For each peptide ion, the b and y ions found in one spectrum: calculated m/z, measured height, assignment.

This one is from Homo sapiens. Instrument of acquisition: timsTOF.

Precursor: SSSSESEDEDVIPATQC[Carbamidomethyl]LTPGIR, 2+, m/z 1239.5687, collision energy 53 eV
442.277=73 y(4)
478.178=70 b(5)
543.325=62 y(5)
694.253=100 b(7)
809.280=10 b(8)
816.440=51 y(7)
1045.546=30 y(9)
1053.349=45 b(10)
1116.583=56 y(10)
1152.417=10 b(11)
1213.636=52 y(11)
1265.502=12 b(12)
1326.720=91 y(12)

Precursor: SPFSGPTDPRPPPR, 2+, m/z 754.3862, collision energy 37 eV
369.224=34 y(3)
419.193=33 b(4)
476.214=41 b(5)
719.431=100 y(6)
789.341=24 b(8)
834.458=40 y(7)

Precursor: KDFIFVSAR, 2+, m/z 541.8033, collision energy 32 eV
244.129=45 b(2)
246.156=76 y(2)
333.188=26 y(3)
391.198=34 b(3)
432.257=71 y(4)
504.282=6 b(4)
579.325=100 y(5)
651.350=54 b(5)
692.409=29 y(6)
750.419=33 b(6)
839.477=79 y(7)
954.504=39 y(8)

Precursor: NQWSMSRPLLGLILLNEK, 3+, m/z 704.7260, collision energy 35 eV
390.198=86 y(3)
429.188=72 b(3)
503.282=28 y(4)
516.220=63 b(4)
616.366=11 y(5)
689.943=100 y(12)²⁺
729.451=32 y(6)
733.459=55 y(13)²⁺
798.979=81 y(14)²⁺
842.495=72 y(15)²⁺
899.556=32 y(8)
935.535=42 y(16)²⁺
1465.910=40 y(13)

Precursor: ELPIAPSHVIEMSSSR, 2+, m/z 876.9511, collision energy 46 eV
340.187=100 b(3)
349.183=78 y(3)
436.215=50 y(4)
453.271=61 b(4)
524.308=44 b(5)
567.255=57 y(5)
696.298=66 y(6)
809.382=42 y(7)
908.451=34 y(8)
1045.510=59 y(9)
1057.604=57 b(10)
1229.594=36 y(11)
1300.631=55 y(12)

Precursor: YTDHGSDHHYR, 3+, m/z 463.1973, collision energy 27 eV
259.106=65 b(4)²⁺
265.118=45 b(2)
338.182=78 y(2)
475.241=36 y(3)
504.723=59 y(8)²⁺
517.204=55 b(4)
562.237=84 y(9)²⁺
612.300=28 y(4)
612.761=100 y(10)²⁺
814.359=86 y(6)
871.381=72 y(7)
913.344=48 b(8)
1008.439=8 y(8)

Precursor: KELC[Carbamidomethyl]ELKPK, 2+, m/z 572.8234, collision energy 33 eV
244.166=60 y(2)
371.229=52 b(3)
372.261=38 y(3)
485.345=53 y(4)
531.260=47 b(4)
614.387=48 y(5)
660.302=56 b(5)
773.386=77 b(6)
774.418=38 y(6)
887.502=100 y(7)
901.481=43 b(7)
998.534=18 b(8)
1016.544=38 y(8)

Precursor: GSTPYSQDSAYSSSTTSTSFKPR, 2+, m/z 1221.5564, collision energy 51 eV
400.267=24 y(3)
547.335=51 y(4)
735.415=100 y(6)
822.447=10 y(7)
1024.542=40 y(9)
1198.606=47 y(11)
1285.638=49 y(12)

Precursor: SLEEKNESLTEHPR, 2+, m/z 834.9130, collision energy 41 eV
272.172=88 y(2)
330.166=65 b(3)
409.231=100 y(3)
587.304=58 b(5)
639.321=64 y(5)
701.346=51 b(6)
752.405=24 y(6)
830.389=11 b(7)
839.437=51 y(7)
968.480=70 y(8)
1082.522=51 y(9)
1210.617=74 y(10)
1260.595=73 b(11)

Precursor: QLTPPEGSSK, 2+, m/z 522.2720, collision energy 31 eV
242.150=40 b(2)
321.177=16 y(3)
343.198=42 b(3)
378.198=49 y(4)
507.241=63 y(5)
604.294=76 y(6)
701.346=100 y(7)
802.394=59 y(8)
897.431=25 b(9)